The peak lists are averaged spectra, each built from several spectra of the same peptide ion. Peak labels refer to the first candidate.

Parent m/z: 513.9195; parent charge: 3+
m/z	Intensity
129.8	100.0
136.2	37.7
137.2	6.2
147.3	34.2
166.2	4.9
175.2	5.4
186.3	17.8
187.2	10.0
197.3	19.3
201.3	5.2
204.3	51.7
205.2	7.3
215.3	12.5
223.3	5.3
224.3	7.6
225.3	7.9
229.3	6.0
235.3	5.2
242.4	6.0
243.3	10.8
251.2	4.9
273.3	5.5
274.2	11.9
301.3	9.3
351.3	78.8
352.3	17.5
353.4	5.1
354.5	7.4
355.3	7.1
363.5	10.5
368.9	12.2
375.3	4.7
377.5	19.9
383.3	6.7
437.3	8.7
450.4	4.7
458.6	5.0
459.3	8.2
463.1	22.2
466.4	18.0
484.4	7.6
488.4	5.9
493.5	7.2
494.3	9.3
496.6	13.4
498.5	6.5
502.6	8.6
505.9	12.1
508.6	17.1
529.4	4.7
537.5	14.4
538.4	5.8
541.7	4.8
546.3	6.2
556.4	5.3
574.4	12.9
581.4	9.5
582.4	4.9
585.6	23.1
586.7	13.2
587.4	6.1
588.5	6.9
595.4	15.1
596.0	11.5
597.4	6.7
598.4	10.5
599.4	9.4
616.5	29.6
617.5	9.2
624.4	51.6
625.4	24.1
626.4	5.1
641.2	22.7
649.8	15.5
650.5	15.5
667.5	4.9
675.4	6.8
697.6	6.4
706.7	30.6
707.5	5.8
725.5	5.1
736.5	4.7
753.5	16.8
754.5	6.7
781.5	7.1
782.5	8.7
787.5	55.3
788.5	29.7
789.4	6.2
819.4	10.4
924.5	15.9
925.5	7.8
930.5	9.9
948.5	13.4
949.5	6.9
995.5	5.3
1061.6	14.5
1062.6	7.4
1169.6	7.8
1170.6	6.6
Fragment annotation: {"147.3": "y1 +K", "204.3": "y2 +G", "351.3": "y3 +F", "466.4": "y4 +D", "537.5": "y5 +A", "624.4": "y6 +S", "787.5": "y7 +Y", "924.5": "y8 +H", "463.1": "y8²⁺", "995.5": "y9 +A", "498.5": "y9²⁺", "1169.6": "y11 +SS", "585.6": "y11²⁺", "649.8": "y12²⁺ +E", "706.7": "y13²⁺ +L", "242.4": "b2 +KL", "273.3": "b5²⁺ +ESS", "616.5": "b6 +A", "753.5": "b7 +H", "377.5": "b7²⁺", "502.6": "b9²⁺ +YS", "595.4": "b11²⁺ +AD", "224.3": "b2-H2O", "225.3": "b2-NH3", "598.4": "b6-H2O", "736.5": "b7-NH3", "588.5": "a6", "186.3": "y2-H2O or b3²⁺", "136.2": "Imm-Y", "352.3": "y3 isotope", "538.4": "y5 isotope", "617.5": "b6 isotope", "625.4": "y6 isotope", "754.5": "b7 isotope", "788.5": "y7 isotope", "925.5": "y8 isotope", "1170.6": "y11 isotope"}
Peptide candidates:
* KLESSAHYSADFGK | 99%
Formula: C68H102N18O23; Backbone bonds with an ion: 12 of 13; Stretches of unproven order: none

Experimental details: The sample analysed here came from Zea mays. Fragmented by HCD. MS2 resolution: low (0.5 m/z tolerance).